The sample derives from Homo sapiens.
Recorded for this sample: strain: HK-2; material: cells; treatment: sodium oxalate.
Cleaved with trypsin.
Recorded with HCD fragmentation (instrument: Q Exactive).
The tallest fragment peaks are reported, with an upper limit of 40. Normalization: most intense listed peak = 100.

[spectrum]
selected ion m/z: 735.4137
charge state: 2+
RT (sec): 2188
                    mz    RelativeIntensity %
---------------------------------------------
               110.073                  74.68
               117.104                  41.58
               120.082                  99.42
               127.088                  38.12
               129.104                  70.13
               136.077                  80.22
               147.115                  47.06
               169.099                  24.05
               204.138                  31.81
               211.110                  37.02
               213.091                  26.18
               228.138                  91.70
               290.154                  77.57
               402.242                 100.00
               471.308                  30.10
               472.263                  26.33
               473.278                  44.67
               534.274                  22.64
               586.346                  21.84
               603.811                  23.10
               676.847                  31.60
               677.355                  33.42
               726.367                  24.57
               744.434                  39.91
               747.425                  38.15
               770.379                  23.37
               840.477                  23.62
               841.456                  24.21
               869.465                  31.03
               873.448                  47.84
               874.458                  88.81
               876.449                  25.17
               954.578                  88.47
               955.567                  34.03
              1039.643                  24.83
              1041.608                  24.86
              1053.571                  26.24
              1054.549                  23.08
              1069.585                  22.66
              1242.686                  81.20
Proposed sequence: VQSNSPISALAPTGK (0.99)
Cleavages seen: 8 of 14
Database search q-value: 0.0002
Protein's organism: Homo sapiens
Cleavage: one end was not made by the enzyme
Order not fixed by the main ion series: V1-Q2, S3-N4, P6-I7, S8-L10, P12-T13
Explained peaks: 129.104 = y1-H2O+, 147.115 = y1+, 204.138 = y2+, 211.110 = b2-NH3+, 228.138 = b2+, 402.242 = y4+, 473.278 = y5+, 677.355 = y14-NH3++, 744.434 = y8+, 954.578 = y10+, 1041.608 = y11+, 1242.686 = y13+